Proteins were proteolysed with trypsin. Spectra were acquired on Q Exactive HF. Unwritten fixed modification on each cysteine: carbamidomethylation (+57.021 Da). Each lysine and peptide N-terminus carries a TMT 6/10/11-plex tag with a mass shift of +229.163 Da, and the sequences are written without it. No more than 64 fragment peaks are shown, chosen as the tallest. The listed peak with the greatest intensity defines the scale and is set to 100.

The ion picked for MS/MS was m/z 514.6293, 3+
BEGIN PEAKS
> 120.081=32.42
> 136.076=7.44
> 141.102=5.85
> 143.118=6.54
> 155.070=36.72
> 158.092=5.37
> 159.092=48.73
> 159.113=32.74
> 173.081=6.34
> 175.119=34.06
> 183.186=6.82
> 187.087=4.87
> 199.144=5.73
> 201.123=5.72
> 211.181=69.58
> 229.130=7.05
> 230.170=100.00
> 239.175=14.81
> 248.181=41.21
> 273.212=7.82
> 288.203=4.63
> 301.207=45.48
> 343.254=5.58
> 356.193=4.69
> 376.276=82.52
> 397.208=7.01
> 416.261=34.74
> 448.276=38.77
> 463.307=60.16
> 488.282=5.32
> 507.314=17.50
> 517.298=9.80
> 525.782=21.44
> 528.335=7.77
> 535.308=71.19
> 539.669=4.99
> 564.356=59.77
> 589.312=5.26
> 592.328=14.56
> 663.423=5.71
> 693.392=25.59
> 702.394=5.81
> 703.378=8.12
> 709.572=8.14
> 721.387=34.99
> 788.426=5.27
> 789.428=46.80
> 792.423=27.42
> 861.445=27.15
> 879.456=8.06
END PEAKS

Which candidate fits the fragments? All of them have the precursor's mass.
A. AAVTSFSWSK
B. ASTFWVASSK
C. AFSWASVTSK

Answer: C, AFSWASVTSK. Count of matched b and y ions: 3 for A, 3 for B and 10 for C.

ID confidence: secure, 99%
Peak labels: 120.08 -> immonium F; 159.09 -> immonium W; 201.12 -> internal VT; 230.17 -> intact tag; 273.21 -> a(1); 301.21 -> b(1); 376.28 -> y(1); 448.28 -> b(2); 463.31 -> y(2); 507.31 -> a(3); 517.30 -> b(3)-H2O; 535.31 -> b(3); 564.36 -> y(3); 663.42 -> y(4); 693.39 -> a(4); 703.38 -> b(4)-H2O; 721.39 -> b(4); 792.42 -> b(5); 861.45 -> b(6)-H2O; 879.46 -> b(6)